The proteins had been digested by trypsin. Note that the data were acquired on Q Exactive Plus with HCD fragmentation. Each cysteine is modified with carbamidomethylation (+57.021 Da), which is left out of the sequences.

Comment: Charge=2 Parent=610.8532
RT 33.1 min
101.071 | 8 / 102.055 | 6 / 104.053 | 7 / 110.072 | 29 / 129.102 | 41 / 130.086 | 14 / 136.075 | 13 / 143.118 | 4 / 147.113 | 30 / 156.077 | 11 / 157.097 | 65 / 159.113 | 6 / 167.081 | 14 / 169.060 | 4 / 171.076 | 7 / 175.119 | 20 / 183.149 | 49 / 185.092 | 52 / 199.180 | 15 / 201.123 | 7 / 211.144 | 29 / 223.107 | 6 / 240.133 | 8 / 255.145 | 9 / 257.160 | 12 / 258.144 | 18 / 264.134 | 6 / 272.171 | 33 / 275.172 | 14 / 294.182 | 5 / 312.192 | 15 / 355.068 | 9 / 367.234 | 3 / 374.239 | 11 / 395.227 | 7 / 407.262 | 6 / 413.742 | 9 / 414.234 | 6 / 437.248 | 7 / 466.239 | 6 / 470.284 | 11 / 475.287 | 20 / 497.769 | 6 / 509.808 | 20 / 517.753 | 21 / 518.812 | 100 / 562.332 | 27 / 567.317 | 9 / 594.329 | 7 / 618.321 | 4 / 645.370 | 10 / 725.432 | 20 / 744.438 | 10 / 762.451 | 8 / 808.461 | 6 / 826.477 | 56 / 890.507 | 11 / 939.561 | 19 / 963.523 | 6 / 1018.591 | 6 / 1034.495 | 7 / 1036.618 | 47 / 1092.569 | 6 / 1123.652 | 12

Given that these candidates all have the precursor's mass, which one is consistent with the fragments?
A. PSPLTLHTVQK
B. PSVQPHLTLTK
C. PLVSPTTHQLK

PSPLTLHTVQK, choice A. In terms of matched b and y ions, the counts are 15 for A, 6 for B and 4 for C.

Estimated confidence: 99%
Peak assignments: 147.113 = y1+, 275.172 = y2+, 374.239 = y3+, 475.287 = y4+, 725.432 = y6+, 826.477 = y7+, 413.742 = y7++, 939.561 = y8+, 470.284 = y8++, 1036.618 = y9+, 518.812 = y9++, 1123.652 = y10+, 562.332 = y10++, 185.092 = b2+, 395.227 = b4+, 129.102 = y1-H2O+, 130.086 = y1-NH3+, 257.160 = y2-H2O+, 258.144 = y2-NH3+, 594.329 = y5-H2O+, 808.461 = y7-H2O+, 509.808 = y9-H2O++, 167.081 = b2-H2O+, 264.134 = b3-H2O+, 157.097 = a2+, 367.234 = a4+, 183.149 = int. PL-CO, 201.123 = int. TV, 211.144 = int. PL, 294.182 = int. PLT-H2O, 312.192 = int. PLT, 466.239 = int. HTVQ, 101.071 = immonium Q, 110.072 = immonium H